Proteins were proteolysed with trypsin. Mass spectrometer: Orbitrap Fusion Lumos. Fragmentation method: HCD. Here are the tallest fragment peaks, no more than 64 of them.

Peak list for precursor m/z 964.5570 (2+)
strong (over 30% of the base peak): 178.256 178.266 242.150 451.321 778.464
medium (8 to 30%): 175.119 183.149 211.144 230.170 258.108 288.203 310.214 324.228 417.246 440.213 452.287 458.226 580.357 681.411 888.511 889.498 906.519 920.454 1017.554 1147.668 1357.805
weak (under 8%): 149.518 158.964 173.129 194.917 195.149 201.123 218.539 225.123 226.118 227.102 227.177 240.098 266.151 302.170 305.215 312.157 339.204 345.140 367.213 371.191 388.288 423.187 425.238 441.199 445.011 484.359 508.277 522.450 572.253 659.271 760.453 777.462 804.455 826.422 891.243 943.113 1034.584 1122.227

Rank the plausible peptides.
LQESLPILQQPTEK(tmtpro) 99%

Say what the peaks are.
internal SL-CO = 173.13, internal LP-CO = 183.15, internal SL = 201.12, internal LP = 211.14, b2-NH3 = 225.12, internal QP = 226.12, internal IL = 227.18, internal QE-H2O = 240.10, b2 = 242.15, internal QE = 258.11, tag ion = 305.22, internal LPI = 324.23, internal QES = 345.14, b3 = 371.19, b4-H2O = 440.21, b4-NH3 = 441.20, y1 = 451.32, internal PILQ = 452.29, b4 = 458.23, y2 = 580.36, y3 = 681.41, y4-H2O = 760.45, y4 = 778.46, y5-H2O = 888.51, y5-NH3 = 889.50, y5 = 906.52, y6-NH3 = 1017.55, y6 = 1034.58, y7 = 1147.67, y9 = 1357.81

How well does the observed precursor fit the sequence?
+2.3 ppm, based on a calculated m/z of 964.5548.